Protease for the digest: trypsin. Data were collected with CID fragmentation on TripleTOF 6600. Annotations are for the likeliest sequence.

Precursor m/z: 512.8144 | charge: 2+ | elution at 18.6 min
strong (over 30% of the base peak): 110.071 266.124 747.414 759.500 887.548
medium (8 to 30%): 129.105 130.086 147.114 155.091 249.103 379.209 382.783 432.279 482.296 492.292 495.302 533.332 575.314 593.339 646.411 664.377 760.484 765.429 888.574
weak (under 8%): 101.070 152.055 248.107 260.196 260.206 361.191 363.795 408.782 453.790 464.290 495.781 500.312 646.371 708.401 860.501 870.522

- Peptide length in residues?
  Length: 9 residues.

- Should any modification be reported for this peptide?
  No, nothing to report.

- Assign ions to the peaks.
  147.114,y_1
260.196,y_2
432.279,y_4
533.332,y_5
646.411,y_6
759.500,y_7
887.548,y_8
266.124,b_2
379.209,b_3
492.292,b_4
593.339,b_5
664.377,b_6
765.429,b_7
130.086,y_1-NH3
870.522,y_8-NH3
646.371,b_6-H2O
747.414,b_7-H2O
860.501,b_8-H2O
101.070,imm(Q)
110.071,imm(H)

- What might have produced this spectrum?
  #1 HQLITATIK (confident)

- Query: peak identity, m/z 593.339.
  The m/z 593.339 peak is b_5, meaning the first 5 residues (HQLIT), charge 1+.

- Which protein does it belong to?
  23 kDa subunit of oxygen evolving system of photosystem II (A0A803QLG8), residues 225 to 233; it is shared, with other genes numbering 2.

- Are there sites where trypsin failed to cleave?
  None present.